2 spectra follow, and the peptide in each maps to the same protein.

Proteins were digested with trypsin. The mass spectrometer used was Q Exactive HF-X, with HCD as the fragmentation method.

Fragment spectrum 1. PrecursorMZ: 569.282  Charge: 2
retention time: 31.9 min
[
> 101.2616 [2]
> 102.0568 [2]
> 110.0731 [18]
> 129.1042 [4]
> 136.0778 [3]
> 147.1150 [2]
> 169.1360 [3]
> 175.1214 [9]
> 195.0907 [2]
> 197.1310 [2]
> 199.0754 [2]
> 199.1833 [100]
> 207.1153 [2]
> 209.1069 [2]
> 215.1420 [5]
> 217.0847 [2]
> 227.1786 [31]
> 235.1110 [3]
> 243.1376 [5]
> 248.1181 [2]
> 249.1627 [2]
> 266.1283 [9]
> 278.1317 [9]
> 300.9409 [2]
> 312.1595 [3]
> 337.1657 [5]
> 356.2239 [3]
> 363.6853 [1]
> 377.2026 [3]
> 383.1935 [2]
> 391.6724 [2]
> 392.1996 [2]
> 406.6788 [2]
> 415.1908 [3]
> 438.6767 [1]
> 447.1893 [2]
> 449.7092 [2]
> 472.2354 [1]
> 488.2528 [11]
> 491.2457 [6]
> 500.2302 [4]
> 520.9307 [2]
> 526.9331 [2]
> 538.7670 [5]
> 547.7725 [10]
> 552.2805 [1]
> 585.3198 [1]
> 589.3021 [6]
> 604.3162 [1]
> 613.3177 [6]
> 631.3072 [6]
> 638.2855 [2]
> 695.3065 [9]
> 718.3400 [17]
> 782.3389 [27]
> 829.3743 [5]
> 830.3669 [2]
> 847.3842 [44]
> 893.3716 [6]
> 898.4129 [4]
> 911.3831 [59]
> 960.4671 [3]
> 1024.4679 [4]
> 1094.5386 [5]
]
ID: LIESGM[+15.9949]NVCR
Conf.: almost certain
Fragment assignments: 199.1833 is a2, 911.3831 is y8, 847.3842 is y8-CH4SO, 227.1786 is b2, 782.3389 is y7, 718.3400 is y7-CH4SO, 695.3065 is y6, 175.1214 is y1, 278.1317 is y2, 893.3716 is y8-H2O, 491.2457 is y4, 631.3072 is y6-CH4SO, 243.1376 is int IE, 215.1420 is int IE-CO, 1024.4679 is y9, 356.2239 is b3, 377.2026 is y3, 960.4671 is y9-CH4SO, 638.2855 is y5, 199.0754 is int ES-H2O, 102.0568 is imm. E, 217.0847 is int ES, 391.6724 is y7 2+, 447.1893 is y8-H2O 2+

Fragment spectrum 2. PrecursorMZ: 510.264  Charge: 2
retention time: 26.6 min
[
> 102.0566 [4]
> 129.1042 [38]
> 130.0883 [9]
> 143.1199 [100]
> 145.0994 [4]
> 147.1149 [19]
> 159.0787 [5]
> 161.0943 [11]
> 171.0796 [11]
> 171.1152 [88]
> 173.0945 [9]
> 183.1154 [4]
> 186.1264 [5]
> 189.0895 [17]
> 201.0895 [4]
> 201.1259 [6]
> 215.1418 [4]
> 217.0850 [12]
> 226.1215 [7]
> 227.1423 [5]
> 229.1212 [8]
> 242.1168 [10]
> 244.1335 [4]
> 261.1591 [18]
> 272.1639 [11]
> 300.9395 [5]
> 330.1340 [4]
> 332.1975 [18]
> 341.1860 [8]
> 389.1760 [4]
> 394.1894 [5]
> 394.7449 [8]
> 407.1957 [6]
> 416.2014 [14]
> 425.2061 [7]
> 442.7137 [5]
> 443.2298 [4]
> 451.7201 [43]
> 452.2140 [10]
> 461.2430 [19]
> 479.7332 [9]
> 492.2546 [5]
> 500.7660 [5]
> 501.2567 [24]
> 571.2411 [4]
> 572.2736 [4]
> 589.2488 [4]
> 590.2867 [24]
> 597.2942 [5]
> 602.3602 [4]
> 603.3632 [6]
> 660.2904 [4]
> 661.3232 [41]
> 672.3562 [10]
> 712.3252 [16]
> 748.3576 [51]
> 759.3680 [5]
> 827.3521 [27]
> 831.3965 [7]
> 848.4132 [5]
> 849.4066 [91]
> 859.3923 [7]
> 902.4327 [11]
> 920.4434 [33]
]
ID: VATSAEEANK
Conf.: almost certain
Fragment assignments: 143.1199 is a2, 849.4066 is y8, 171.1152 is b2, 748.3576 is y7, 451.7201 is y9-H2O 2+, 661.3232 is y6, 129.1042 is y1-H2O, 920.4434 is y9, 590.2867 is y5, 501.2567 is p-H2O 2+, 147.1149 is y1, 461.2430 is y4, 332.1975 is y3, 261.1591 is y2, 189.0895 is int TS, 416.2014 is y8-H2O 2+, 161.0943 is int TS-CO, 902.4327 is y9-H2O, 272.1639 is b3, 171.0796 is int TS-H2O, 452.2140 is y9-NH3 2+, 173.0945 is int AT, 130.0883 is y1-NH3, 341.1860 is b4-H2O, 425.2061 is y8 2+, 831.3965 is y8-H2O, 759.3680 is b8, 159.0787 is int SA, 244.1335 is y2-NH3, 330.1340 is int AEE, 201.0895 is int AE, 443.2298 is y4-H2O, 145.0994 is int AT-CO, 102.0566 is imm. E, 572.2736 is y5-H2O

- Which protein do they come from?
  Pyruvate kinase (pyk, A0A2R8A0K1, Carnobacterium divergens).

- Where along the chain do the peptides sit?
  LIESGMNVCR (23-32), VATSAEEANK (493-502).

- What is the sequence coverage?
  They cover 20 of 585 residues (3%).